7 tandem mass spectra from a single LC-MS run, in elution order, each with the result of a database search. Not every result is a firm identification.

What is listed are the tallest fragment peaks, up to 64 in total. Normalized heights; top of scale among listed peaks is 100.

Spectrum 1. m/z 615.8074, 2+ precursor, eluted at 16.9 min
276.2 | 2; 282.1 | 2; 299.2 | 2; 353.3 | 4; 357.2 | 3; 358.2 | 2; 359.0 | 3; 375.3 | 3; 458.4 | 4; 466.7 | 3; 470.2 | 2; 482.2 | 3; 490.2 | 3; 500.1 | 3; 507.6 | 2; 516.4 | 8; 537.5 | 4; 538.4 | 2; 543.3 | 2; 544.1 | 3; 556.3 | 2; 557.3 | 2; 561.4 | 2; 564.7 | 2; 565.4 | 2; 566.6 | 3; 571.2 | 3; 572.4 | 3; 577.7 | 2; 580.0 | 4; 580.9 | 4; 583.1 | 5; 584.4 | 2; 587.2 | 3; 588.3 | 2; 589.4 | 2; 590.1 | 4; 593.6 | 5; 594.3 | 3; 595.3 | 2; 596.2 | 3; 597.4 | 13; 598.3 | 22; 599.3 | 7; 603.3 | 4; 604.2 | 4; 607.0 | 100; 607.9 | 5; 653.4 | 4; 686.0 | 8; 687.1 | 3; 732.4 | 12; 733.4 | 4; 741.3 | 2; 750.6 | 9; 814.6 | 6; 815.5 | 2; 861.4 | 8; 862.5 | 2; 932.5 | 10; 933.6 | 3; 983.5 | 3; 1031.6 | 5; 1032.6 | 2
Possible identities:
1. QAVAENGADVTR: 98%
Measured neutral mass: 1229.600 Da
Fragment matches: 276.2: y2, 282.1: b3-NH3, 299.2: b3, 353.3: b4-NH3, 357.2: y3-H2O, 375.3: y3, 482.2: b5-NH3, 490.2: y4, 561.4: y5, 607.0: p-H2O^2, 732.4: y7, 733.4: y7 isotope, 741.3: b8, 861.4: y8, 862.5: y8 isotope, 932.5: y9, 933.6: y9 isotope, 1031.6: y10, 1032.6: y10 isotope

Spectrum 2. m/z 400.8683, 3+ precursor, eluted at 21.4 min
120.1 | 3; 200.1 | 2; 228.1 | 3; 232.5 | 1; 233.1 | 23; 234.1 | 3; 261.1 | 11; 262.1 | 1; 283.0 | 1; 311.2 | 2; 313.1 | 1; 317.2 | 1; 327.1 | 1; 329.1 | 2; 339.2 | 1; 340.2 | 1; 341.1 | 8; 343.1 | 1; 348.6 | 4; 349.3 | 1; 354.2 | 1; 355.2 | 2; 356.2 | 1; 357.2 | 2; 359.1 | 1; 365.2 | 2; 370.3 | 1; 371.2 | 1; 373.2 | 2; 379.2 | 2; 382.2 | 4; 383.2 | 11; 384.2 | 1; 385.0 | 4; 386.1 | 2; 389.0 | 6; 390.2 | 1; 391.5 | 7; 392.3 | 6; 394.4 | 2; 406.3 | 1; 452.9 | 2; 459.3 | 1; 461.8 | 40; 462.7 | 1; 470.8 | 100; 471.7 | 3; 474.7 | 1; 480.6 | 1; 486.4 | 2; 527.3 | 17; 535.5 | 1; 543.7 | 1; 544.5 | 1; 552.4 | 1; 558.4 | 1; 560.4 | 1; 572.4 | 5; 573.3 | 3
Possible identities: no reliable match
Measured neutral mass: 1199.583 Da

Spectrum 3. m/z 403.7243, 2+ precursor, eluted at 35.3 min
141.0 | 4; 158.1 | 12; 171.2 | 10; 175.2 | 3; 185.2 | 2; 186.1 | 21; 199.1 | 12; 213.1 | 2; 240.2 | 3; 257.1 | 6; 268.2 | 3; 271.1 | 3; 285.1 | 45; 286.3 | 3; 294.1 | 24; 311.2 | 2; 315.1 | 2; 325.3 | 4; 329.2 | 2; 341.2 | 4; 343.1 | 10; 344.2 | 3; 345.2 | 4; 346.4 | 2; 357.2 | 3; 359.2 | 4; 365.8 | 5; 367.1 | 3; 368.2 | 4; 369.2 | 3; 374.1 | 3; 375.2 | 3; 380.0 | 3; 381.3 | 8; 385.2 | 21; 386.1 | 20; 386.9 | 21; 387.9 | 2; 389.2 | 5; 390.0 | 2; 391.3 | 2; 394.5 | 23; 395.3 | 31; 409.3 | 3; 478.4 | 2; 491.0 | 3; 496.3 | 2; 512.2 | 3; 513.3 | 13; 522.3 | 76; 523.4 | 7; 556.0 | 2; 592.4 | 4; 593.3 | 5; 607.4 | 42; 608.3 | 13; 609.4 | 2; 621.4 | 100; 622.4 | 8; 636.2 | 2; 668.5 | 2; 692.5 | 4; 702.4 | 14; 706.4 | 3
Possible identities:
1. GINIDFK: 75%
2. another sequence or form: 25%
Measured neutral mass: 805.434 Da
Fragment matches: 171.2: b2, 257.1: a3, 268.2: b3-NH3, 285.1: b3, 294.1: y2, 381.3: b4-NH3, 409.3: y3, 496.3: b5-NH3, 513.3: b5, 522.3: y4, 523.4: y4 isotope

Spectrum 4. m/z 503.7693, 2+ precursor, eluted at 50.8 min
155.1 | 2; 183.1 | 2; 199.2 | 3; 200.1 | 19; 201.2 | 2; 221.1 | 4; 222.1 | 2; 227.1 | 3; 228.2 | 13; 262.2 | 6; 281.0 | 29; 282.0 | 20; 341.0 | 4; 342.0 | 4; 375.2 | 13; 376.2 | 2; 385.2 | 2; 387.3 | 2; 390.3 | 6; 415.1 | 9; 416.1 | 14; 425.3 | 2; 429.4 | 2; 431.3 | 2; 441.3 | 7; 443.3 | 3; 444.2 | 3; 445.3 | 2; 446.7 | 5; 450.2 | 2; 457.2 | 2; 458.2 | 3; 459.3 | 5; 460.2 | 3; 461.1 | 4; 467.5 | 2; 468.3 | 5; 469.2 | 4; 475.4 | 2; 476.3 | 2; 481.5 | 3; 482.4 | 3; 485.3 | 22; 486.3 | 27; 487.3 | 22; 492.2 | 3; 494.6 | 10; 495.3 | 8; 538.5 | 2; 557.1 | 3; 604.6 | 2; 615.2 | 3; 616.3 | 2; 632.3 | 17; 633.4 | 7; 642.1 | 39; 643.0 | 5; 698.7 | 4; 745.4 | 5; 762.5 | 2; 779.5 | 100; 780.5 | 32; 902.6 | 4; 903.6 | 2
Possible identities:
1. NIFQELSR: 65%
2. another sequence or form: 35%
Measured neutral mass: 1005.524 Da
Fragment matches: 200.1: a2, 228.2: b2, 262.2: y2, 375.2: b3 or y3, 390.3: y6^2, 485.3: b4-H2O, 486.3: b4-NH3 or y4-H2O, 494.6: p-H2O^2, 632.3: y5 or b5, 745.4: b6, 779.5: y6, 780.5: y6 isotope

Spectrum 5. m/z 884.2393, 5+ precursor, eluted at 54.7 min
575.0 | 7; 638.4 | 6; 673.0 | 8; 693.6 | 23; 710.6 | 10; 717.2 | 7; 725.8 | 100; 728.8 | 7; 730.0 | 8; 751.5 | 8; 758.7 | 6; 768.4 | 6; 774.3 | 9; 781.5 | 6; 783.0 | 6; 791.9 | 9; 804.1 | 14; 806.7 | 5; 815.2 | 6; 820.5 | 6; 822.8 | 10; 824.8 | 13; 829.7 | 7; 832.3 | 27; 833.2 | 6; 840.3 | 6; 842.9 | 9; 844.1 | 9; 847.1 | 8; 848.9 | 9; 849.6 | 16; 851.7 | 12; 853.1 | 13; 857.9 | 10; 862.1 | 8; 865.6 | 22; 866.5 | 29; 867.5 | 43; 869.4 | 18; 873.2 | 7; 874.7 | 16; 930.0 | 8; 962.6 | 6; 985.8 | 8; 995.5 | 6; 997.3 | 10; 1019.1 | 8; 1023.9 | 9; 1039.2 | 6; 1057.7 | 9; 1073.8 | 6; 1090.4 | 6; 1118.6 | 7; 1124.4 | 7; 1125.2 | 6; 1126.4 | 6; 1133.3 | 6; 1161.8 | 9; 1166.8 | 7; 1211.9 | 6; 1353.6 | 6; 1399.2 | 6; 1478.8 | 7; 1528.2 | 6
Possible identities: unassigned
Measured neutral mass: 4416.160 Da

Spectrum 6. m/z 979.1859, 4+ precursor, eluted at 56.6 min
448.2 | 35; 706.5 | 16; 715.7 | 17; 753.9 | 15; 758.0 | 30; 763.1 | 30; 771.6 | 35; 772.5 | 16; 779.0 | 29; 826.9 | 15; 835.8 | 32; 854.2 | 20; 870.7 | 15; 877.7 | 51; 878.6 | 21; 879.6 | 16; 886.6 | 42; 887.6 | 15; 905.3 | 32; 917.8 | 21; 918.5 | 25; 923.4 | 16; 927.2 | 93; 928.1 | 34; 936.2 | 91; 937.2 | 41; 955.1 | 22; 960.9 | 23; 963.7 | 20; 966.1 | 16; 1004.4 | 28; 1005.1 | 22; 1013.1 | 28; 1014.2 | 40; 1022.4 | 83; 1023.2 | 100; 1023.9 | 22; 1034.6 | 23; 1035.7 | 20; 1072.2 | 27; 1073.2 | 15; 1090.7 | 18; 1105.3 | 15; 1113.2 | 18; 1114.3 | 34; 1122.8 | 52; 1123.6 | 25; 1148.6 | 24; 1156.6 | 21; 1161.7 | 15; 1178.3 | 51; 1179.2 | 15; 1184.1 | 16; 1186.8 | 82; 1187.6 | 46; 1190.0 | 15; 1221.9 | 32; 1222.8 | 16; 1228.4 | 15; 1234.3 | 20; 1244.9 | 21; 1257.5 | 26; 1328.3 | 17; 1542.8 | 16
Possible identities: unidentified
Measured neutral mass: 3912.714 Da

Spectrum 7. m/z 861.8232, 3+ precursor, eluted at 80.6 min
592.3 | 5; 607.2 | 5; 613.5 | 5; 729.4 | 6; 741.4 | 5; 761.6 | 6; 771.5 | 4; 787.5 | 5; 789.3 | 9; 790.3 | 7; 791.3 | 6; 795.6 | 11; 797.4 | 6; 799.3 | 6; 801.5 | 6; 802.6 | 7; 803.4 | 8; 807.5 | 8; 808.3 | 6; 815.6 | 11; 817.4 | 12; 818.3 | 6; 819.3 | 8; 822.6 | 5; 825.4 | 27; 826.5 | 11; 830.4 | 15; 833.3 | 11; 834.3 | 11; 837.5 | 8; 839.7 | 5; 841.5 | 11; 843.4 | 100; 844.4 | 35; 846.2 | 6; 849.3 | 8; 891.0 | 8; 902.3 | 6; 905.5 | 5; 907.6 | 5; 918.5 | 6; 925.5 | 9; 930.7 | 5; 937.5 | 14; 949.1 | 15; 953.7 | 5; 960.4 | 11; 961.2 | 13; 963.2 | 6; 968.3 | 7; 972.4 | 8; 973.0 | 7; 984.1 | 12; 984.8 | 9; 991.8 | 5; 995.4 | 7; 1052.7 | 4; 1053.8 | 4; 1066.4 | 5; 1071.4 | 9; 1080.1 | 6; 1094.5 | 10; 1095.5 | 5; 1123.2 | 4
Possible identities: no reliable match
Measured neutral mass: 2582.448 Da

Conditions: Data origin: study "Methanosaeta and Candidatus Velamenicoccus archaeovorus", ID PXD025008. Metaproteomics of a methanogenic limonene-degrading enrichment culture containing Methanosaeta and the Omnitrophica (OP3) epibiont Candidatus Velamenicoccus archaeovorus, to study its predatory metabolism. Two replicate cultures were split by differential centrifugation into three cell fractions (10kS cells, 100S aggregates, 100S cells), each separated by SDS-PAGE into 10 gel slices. The sample: run type: fraction series; organism: Methanosaeta and Candidatus Velamenicoccus archaeovorus (enrichment culture); material: cells; medium: methanogenic medium with limonene as carbon source; fraction: gel slice 02. Proteins were subjected to digestion with trypsin. The peptide ions were fragmented by CID; the mass spectrometer was LTQ Orbitrap Velos. Expect fragment mass errors of up to 0.5 m/z.